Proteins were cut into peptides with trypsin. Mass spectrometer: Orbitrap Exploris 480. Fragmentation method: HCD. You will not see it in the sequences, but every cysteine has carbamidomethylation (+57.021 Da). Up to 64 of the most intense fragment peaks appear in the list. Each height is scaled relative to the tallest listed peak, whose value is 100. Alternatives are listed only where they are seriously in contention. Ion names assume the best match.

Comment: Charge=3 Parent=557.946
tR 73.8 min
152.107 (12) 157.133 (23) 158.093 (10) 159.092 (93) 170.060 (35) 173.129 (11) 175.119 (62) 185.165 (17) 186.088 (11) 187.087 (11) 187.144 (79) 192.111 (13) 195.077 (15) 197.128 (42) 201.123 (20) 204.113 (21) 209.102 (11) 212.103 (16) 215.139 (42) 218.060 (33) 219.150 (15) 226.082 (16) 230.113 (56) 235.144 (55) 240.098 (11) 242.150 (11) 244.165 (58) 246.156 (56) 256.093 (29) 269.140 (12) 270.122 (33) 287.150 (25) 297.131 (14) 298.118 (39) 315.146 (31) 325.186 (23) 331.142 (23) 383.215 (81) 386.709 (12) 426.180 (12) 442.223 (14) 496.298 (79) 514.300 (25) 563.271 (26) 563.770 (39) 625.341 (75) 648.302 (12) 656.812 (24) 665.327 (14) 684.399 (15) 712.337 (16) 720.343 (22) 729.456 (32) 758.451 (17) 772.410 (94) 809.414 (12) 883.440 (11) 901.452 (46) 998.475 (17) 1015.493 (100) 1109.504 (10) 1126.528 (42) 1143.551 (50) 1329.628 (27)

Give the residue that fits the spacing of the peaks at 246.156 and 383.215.
Observed 137.059, residue mass 137.059, matched to histidine (H).

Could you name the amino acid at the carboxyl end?
Arginine, i.e. R.

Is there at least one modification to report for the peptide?
The answer is no.

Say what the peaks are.
175.119: y1, 246.156: y2, 383.215: y3, 192.111: y3(2+), 496.298: y4, 625.341: y5, 772.410: y6, 386.709: y6(2+), 901.452: y7, 1015.493: y8, 1143.551: y9, 1329.628: y10, 215.139: b2, 158.093: y1-17, 883.440: y7-18, 442.223: y7-18(2+), 998.475: y8-17, 1126.528: y9-17, 563.271: y9-18(2+), 563.770: y9-17(2+), 656.812: y10-17(2+), 720.343: y11-18(2+), 197.128: b2-18, 325.186: b3-18, 187.144: a2, 209.102: internal HA, 212.103: internal TQ-18, 230.113: internal TQ, 287.150: internal QW-28, 315.146: internal QW, 159.092: immonium W

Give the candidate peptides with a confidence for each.
1. ITQWQNEFELHAR [almost certain, 99%]